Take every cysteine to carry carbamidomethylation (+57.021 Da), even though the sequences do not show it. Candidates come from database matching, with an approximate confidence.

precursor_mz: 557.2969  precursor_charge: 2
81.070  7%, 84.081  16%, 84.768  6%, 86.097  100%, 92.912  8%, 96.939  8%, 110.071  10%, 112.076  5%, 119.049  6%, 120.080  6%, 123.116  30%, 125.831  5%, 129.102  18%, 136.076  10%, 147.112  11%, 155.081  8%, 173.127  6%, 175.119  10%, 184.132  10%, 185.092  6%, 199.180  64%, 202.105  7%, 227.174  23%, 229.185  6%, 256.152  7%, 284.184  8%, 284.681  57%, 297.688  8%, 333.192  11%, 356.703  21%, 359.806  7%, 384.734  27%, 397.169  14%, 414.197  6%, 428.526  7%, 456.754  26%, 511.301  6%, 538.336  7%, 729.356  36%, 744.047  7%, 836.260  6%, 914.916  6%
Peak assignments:
147.11	y1
333.19	y2
729.36	y6
227.17	b2
129.10	y1-H2O
199.18	a2
397.17	PPSD internal
84.08	imm. K-NH3
86.10	imm. L/I
Proposed sequence: LIASPPSDWK, probability 0.90
Calculated monoisotopic mass: 1112.5866 Da | Intensity explained: 45% | Protein: Glycosyltransferase RgtA/B/C/D-like domain-containing protein (NITMOv2_3375, A0A0K2GGM0) | Position in protein: 476-485 | Organism: Nitrospira moscoviensis | Measured neutral mass: 1112.579 Da | Order taken from the database: A3-S4, P5-D8

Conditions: The specimen is from Nitrospira moscoviensis. Soluble proteins: bead/sonication lysis, TCA precipitation, urea, DTT/IAM, trypsin, high pH RP fractionation (8 fractions). Membranes: French press, ultracentrifugation, DDM solubilisation, LysC/trypsin/chymotrypsin digests, Oasis HLB. Nano-LC DDA on Q Exactive Plus, duplicate injections. The sample: run type: fraction series; strain: M-1; genome: NZ_CP011801.1; material: cells; medium: NOB mineral salts medium with nitrite; setting: membrane bioreactor, steady state; extract: soluble protein fraction, high pH reversed-phase fractionated; fraction: high pH fraction 8. Protein digestion was performed with trypsin.